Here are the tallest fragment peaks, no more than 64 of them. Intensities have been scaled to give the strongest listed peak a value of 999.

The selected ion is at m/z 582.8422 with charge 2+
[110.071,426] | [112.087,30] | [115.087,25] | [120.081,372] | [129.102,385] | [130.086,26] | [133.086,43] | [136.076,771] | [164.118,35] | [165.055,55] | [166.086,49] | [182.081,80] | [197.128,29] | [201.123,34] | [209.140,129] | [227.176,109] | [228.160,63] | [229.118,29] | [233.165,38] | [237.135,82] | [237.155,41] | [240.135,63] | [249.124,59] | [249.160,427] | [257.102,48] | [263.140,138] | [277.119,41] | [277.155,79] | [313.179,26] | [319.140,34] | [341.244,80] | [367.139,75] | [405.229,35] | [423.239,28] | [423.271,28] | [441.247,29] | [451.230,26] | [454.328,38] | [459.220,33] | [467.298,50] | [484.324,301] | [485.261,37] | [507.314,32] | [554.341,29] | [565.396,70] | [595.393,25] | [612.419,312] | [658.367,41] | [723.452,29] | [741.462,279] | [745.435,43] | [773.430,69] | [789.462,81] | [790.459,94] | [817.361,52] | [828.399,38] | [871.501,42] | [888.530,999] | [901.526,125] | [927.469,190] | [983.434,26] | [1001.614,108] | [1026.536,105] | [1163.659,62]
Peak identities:
484.324  y4+
612.419  y5+
741.462  y6+
888.530  y7+
1001.614  y8+
277.155  b2+
467.298  y4-NH3+
595.393  y5-NH3+
723.452  y6-H2O+
871.501  y7-NH3+
249.160  a2+
249.124  int. FE-CO
277.119  int. FE
112.087  immonium R-NH3
120.081  immonium F
136.076  immonium Y
Proposed sequence: YIFEKPRIV (prob. 0.99)
Mods: none | Mass error: -0.4 ppm | Share of listed intensity explained: 53% | Protein: Immunoglobulin superfamily member 10 (IGSF10, Q6WRI0) | Order not fixed by the main ion series: P6-V9

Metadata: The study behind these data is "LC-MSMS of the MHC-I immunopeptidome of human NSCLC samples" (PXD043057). The sample material stems from Homo sapiens. Sample details: material: lung tumor tissue; clinical group: non-small cell lung carcinoma; extract: MHC class I immunoprecipitation (W6/32), eluted peptides. No enzymatic digestion preceded the measurement of these peptides. Measured on orbitrap.